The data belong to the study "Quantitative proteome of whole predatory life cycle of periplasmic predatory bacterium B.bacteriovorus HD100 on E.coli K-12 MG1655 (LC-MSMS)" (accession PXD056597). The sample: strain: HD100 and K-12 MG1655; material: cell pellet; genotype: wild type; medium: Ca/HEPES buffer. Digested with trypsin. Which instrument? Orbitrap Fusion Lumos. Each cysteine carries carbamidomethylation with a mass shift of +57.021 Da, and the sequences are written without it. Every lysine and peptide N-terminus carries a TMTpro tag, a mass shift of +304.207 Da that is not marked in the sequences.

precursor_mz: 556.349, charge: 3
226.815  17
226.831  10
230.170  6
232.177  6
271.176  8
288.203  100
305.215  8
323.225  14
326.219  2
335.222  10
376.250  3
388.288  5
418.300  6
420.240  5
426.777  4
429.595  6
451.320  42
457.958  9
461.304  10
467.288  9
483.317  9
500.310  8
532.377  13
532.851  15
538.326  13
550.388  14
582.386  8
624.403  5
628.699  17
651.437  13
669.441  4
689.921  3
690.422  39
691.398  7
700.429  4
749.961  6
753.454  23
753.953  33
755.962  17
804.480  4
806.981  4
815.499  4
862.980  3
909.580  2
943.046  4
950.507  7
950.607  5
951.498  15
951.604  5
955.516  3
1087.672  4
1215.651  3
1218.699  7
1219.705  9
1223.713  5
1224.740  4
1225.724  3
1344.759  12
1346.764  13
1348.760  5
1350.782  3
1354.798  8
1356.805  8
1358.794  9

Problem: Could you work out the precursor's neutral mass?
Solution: Result 1666.025 Da; calc: (m/z − 1.00728) × 3.

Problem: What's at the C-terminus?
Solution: Arginine (R)

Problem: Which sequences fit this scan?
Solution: DKIVVTDLR
Est. probability: 99%

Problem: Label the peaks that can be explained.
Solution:
271.176  y2-NH3
288.203  y2
305.215  cleaved tag
420.240  b1
426.777  b2²⁺
483.317  b3²⁺
532.851  b4²⁺
582.386  b5²⁺
624.403  y8²⁺
690.422  b7²⁺
815.499  y7

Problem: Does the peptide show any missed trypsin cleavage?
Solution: It contains 1, located after K2.

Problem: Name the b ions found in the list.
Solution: b1, b2, b3, b4, b5 and b7.